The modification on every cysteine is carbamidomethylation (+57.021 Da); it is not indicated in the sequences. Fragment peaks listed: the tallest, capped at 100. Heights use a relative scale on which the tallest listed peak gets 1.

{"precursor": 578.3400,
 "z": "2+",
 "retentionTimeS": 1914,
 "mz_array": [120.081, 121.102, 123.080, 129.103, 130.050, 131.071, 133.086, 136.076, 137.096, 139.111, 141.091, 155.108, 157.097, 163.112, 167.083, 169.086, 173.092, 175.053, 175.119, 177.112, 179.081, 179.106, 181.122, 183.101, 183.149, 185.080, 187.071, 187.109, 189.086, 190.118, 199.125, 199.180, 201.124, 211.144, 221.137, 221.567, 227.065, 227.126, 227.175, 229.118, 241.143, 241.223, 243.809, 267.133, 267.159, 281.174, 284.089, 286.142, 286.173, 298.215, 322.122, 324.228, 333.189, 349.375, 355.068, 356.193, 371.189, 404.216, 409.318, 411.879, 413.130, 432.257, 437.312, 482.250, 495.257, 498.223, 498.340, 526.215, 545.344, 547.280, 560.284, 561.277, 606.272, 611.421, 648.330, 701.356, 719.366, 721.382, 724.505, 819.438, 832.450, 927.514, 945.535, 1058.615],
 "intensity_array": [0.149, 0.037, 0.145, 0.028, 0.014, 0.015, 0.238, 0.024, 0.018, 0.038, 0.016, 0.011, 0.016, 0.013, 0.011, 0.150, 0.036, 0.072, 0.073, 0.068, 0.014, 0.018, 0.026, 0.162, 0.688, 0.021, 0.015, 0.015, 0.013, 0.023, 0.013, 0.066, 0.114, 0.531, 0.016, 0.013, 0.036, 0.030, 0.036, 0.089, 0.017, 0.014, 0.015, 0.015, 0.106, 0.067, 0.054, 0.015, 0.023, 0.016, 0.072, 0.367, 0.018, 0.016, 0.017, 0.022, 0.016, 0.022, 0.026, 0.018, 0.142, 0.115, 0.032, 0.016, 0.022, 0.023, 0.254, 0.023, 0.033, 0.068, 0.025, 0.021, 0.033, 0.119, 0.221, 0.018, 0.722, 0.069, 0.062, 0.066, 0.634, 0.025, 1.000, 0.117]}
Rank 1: PILIATDVASR
Confidence: 99%
Competing matches: -
Theoretical neutral mass: 1154.6659 Da
Precursor error: -0.4 ppm
Bond coverage: 9 of 10
Residues whose order the peaks leave open: A9-S10
Ions assigned: 175.119 -> y1 +R | 333.189 -> y3 +AS | 432.257 -> y4 +V | 547.280 -> y5 +D | 648.330 -> y6 +T | 719.366 -> y7 +A | 832.450 -> y8 +I | 945.535 -> y9 +L | 1058.615 -> y10 +I | 211.144 -> b2 +PI | 324.228 -> b3 +L | 437.312 -> b4 +I | 701.356 -> y7-H2O | 183.149 -> a2 | 409.318 -> a4 | 173.092 -> internal AT | 199.180 -> internal IL-CO | 227.175 -> internal IL | 286.142 -> internal DVA | 286.173 -> internal IAT | 298.215 -> internal LIA

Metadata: Species of origin: Homo sapiens. Sample details: run type: fraction series; strain: HEK293; material: cells; fraction: 03. The technique used to fragment the peptides was HCD.